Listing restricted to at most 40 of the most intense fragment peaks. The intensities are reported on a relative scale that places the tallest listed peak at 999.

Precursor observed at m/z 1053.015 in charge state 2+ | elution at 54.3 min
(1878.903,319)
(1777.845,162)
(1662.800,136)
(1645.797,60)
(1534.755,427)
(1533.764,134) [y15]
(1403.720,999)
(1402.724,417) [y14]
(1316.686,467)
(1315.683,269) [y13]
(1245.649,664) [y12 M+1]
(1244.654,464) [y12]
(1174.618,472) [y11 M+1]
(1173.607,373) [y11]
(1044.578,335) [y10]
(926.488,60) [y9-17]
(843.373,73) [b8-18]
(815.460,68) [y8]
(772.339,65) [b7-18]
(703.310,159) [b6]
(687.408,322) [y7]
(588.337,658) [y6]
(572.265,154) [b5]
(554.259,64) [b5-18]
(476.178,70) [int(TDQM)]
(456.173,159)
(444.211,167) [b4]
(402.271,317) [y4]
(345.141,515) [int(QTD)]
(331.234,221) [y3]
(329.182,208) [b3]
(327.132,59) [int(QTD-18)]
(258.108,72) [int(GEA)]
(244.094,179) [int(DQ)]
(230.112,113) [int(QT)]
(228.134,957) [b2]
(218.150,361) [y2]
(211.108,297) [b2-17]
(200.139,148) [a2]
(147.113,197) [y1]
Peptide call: VQTDQMSAAETQQVGEALAK (almost certain, 99%)
Mods: none
Molecular formula: C86H145N25O34S
Matched intensity: 76%
Cleavages seen: 16 of 19
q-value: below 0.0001
Protein match: Protein-export membrane protein SecF (secF, A0AAD3ZZW4)
Precursor neutral mass: 2104.015 Da

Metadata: The sample was prepared from Microbacterium sp. Conditions of this sample: strain: HG3. The digest was prepared with trypsin. Analysis was carried out on Q Exactive HF.